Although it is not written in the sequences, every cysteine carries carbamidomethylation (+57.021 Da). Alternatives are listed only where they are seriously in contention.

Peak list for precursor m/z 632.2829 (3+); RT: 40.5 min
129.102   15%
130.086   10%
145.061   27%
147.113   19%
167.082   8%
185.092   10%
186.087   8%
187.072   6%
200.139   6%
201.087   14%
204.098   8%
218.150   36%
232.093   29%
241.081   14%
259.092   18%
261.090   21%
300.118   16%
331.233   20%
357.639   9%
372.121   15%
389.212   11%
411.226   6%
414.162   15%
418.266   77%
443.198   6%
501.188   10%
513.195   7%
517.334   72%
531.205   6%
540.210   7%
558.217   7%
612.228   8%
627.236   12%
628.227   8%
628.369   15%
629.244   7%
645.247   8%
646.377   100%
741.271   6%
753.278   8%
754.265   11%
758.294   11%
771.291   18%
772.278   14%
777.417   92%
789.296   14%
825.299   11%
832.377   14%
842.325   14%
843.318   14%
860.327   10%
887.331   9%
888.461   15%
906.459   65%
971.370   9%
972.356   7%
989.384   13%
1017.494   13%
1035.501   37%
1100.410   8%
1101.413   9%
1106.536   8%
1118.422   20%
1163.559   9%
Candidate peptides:
1. SGSPSDNSGAEEMEVSLAK: 0.99
Modifications: none | Theoretical neutral mass: 1893.8262 Da | Precursor error: +0.4 ppm | Explained intensity: 86% | Protein match: RAC-alpha serine/threonine-protein kinase (AKT1, P31749) | Residues: 122-140
Peak assignments: y1-18 (129.102), y1-17 (130.086), b2 (145.061), y1 (147.113), int. SP-18 (167.082), int. SP (185.092), y2-18 (200.139), int. AE (201.087), a3 (204.098), y2 (218.150), b3 (232.093), int. EE-18 (241.081), int. EE (259.092), int. EM (261.090), int. PSD (300.118), y3 (331.233), y7(2+) (389.212), int. PSDN (414.162), y4 (418.266), b6-18 (513.195), y5 (517.334), b6 (531.205), int. PSDNSG (558.217), b7-18 (627.236), b7-17 (628.227), y6-18 (628.369), b7 (645.247), y6 (646.377), b9-18 (771.291), b9-17 (772.278), y7 (777.417), b9 (789.296), y16(2+) (832.377), b10-18 (842.325), b10-17 (843.318), y8 (906.459), b11-18 (971.370), b11-17 (972.356), b11 (989.384), y9-18 (1017.494), y9 (1035.501), b12-18 (1100.410), b12-18 13C (1101.413), y10 (1106.536), b12 (1118.422), y11 (1163.559)

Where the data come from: The sample was sourced from Homo sapiens. The peptides come from proteins digested with trypsin. Fragmentation was done with HCD.